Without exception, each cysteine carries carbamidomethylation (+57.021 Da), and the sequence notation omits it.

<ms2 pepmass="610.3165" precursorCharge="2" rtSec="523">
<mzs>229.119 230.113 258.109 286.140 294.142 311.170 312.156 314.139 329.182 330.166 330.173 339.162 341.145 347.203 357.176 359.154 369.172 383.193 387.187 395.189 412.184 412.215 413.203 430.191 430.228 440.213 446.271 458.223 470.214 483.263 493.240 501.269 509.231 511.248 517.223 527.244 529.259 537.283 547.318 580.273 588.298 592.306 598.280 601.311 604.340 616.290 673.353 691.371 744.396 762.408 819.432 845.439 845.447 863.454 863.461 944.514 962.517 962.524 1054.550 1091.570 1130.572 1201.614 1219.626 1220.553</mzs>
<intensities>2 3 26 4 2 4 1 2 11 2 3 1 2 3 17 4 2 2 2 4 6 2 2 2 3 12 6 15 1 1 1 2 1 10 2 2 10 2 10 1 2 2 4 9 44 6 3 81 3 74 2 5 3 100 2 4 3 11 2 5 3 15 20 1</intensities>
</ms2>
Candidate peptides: {"AGEVTASGTVTAR": "very strong"}
Modifications: none
Monoisotopic mass: 1218.6204 Da
Error: -1.6 ppm
Share of listed intensity explained: 70%
Cleavages seen: 9 of 12
Source protein: TPR repeat-containing protein (Amuc_1776, B2UMN8)
Observed mass: 1218.618 Da
Assigned peaks: y3 347.20; y4 446.27; y5 547.32; y6 604.34; y7 691.37; y8 762.41; y9 863.46; y10 962.52; y11 1091.57; b3 258.11; b4 357.18; b5 458.22; b6 529.26; b7 616.29; y3-NH3 330.17; y8-H2O 744.40; y9-H2O 845.45; y10-H2O 944.51; y11-H2O++ 537.28; y12-H2O 1130.57; b4-H2O 339.16; b5-H2O 440.21; b6-H2O 511.25; b7-H2O 598.28; a3 230.11; a4 329.18; a5 430.23; a6 501.27; a7 588.30; precursor-H2O++ 601.31; precursor 1219.63; int. EV 229.12; int. GEV 286.14; int. EVT-H2O 312.16; int. EVT 330.17; int. GEVT 387.19

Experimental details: Sample from Akkermansia muciniphila ATCC BAA-835. Protein digestion was performed with trypsin. Acquisition instrument: timsTOF Pro.